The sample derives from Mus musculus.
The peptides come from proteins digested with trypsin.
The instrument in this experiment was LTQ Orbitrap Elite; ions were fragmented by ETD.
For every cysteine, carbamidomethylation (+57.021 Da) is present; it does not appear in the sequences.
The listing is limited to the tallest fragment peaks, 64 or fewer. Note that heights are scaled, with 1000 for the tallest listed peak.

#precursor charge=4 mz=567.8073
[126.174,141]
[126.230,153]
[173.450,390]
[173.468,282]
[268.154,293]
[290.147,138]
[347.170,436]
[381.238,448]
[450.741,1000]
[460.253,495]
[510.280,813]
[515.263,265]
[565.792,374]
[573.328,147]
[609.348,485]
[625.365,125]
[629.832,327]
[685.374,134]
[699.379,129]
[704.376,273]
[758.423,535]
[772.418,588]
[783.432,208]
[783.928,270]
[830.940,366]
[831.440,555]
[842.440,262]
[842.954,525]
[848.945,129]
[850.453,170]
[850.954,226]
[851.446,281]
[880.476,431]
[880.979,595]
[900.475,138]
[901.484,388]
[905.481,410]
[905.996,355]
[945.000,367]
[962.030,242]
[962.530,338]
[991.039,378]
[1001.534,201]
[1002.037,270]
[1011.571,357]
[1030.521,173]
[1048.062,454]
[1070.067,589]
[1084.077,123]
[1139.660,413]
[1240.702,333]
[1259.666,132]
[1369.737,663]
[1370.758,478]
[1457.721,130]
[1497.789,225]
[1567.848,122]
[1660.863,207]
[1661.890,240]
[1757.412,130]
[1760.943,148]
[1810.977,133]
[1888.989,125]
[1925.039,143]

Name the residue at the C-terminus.
Residue: lysine (K).

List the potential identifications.
SANGLLMLPPKTEQYVELHK (0.99)

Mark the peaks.
268.154 [z2]; 290.147 [c3]; 347.170 [c4]; 381.238 [z3]; 450.741 [z7++]; 460.253 [c5]; 510.280 [z4]; 515.263 [z8++]; 565.792 [z9++]; 573.328 [c6]; 609.348 [z5]; 625.365 [y5]; 629.832 [z10++]; 685.374 [c13++]; 704.376 [c7]; 772.418 [z6]; 783.432 [z13++]; 783.928 [z13++ iso1]; 830.940 [c15++]; 831.440 [c15++ iso1]; 848.945 [z14++]; 880.476 [c16++]; 880.979 [c16++ iso1]; 900.475 [z7]; 901.484 [z7+H]; 905.481 [z15++]; 945.000 [c17++]; 962.030 [z16++]; 962.530 [z16++ iso1]; 1001.534 [c18++]; 1002.037 [c18++ iso1]; 1011.571 [c10]; 1030.521 [z8+H]; 1070.067 [c19++]; 1139.660 [c11]; 1240.702 [c12]; 1259.666 [z10+H]; 1369.737 [c13]; 1497.789 [c14]; 1660.863 [c15]; 1810.977 [z15+H]; 1888.989 [c17]

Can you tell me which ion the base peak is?
At m/z 450.741: z7++, corresponding to the last 7 residues (QYVELHK), charge 2+.

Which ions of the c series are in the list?
c3, c4, c5, c6, c7, c10, c11, c12, c13, c14, c15, c16, c17, c18 and c19.